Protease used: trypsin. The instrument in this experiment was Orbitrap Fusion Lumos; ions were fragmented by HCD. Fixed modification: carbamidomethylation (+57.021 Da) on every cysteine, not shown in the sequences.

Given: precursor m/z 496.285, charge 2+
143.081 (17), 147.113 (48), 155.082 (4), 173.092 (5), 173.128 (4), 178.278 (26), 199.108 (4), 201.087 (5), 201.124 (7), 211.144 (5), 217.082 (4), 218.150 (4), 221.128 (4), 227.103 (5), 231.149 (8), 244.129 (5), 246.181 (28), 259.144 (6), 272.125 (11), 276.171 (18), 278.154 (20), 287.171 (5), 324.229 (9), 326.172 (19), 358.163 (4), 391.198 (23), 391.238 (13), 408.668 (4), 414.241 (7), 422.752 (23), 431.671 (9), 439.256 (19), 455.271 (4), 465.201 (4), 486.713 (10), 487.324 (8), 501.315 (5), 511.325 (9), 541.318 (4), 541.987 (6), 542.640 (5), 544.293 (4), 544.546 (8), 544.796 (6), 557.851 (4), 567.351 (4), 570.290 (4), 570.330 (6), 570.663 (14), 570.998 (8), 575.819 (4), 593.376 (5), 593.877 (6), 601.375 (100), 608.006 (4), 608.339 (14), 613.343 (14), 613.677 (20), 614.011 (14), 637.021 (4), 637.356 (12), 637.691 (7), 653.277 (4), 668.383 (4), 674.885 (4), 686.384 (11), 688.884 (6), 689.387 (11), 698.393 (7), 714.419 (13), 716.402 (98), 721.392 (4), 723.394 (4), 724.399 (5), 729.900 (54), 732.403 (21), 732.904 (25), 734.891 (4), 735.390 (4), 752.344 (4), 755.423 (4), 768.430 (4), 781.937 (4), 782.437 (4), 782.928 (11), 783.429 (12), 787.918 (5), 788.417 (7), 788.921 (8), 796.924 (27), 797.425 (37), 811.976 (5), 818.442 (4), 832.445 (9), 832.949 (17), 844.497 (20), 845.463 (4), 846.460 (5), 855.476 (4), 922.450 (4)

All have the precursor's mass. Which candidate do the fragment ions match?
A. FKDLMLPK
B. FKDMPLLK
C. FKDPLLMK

Candidate C: FKDPLLMK. b and y ions matched to peaks: 8 for A, 8 for B and 11 for C.

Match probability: 99%
Annotation: y1 (147.113); b2-NH3 (259.144); b2 (276.171); y2 (278.154); internal PLL (324.229); internal DPL (326.172); b3 (391.198); y3 (391.238); y7-NH3++ (414.241); y7++ (422.752); internal DPLL (439.256); internal PLLM (455.271); y5 (601.375); y6-H2O (698.393); b6 (714.419); y6 (716.402); y7 (844.497); b7 (845.463)